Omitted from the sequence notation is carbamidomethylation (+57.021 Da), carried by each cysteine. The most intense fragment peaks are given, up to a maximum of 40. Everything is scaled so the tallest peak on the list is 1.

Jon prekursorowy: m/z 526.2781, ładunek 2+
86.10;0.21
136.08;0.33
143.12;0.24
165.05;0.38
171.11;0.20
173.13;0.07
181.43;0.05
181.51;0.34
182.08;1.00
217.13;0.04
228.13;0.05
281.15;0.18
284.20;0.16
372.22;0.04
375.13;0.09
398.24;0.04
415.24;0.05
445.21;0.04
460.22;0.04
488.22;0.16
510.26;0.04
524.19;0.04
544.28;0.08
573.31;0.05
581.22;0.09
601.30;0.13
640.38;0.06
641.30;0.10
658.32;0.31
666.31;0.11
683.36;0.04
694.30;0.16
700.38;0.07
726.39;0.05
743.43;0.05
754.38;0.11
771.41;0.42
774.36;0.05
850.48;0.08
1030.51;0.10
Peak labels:
182.08: y1
771.41: b7
136.08: immonium Y
658.32: b6
143.12: a2
86.10: immonium L/I
171.11: b2
281.15: y2
488.22: int LMEN
284.20: b3
754.38: b7-NH3
641.30: b6-NH3
375.13: int MEN
544.28: b5
415.24: b4
228.13: int NI
Plausible peptides:
- AVLMENIVY [99%]
Mods: none; Elemental formula: C48H78N10O14S; Precursor mass error: -0.3 ppm; Intensity explained: 63%; Neutral mass: 1050.542 Da; Stretches of unproven order: A1-V2

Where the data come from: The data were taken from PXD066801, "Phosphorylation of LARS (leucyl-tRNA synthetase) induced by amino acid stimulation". Species of origin: Homo sapiens. Protein cleavage by trypsin. These spectra were measured on Orbitrap Eclipse.